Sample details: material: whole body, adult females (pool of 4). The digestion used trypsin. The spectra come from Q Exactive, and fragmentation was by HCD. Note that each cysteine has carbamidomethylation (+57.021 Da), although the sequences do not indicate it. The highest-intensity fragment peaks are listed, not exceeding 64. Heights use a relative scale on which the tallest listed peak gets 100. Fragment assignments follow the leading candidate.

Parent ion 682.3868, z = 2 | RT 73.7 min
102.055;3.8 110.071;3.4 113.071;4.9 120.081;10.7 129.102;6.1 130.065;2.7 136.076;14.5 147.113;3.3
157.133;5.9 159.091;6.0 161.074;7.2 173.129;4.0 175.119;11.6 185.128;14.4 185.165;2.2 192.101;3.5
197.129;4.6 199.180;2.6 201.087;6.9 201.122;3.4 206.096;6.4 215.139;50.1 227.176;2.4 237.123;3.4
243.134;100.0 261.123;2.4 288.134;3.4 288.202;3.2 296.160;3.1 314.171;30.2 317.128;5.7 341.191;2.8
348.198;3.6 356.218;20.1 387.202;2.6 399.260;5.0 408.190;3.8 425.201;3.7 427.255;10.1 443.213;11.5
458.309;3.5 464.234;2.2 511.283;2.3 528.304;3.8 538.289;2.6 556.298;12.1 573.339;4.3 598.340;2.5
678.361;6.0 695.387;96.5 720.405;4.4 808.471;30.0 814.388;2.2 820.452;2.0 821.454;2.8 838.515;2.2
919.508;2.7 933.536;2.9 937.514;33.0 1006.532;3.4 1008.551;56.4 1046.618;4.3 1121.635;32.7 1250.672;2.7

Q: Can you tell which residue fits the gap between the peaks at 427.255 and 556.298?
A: The peaks are 129.043 apart, matching glutamate (E) with residue mass 129.043.

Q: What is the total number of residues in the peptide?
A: The peptide is 11 residues long.

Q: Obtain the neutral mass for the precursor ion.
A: (m/z − 1.00728) × 2 = 1362.759 Da.

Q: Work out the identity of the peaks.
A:
175.119,y1
288.202,y2
598.340,y4
695.387,y5
348.198,y5^2+
808.471,y6
937.514,y7
1008.551,y8
1121.635,y9
1250.672,y10
243.134,b2
356.218,b3
427.255,b4
556.298,b5
678.361,y5-NH3
919.508,y7-H2O
538.289,b5-H2O
215.139,a2
399.260,a4
528.304,a5
157.133,int IA-CO
185.128,int IA
201.087,int AE
261.123,int PY
296.160,int EIA-H2O
314.171,int EIA
408.190,int PYF
443.213,int EIAE
102.055,E immonium
120.081,F immonium
136.076,Y immonium

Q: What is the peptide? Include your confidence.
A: LEIAEIPYFIR
Match confidence: very high

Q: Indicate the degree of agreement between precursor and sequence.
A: Calc. m/z 682.3846, error +3.2 ppm.

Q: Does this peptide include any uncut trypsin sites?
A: None.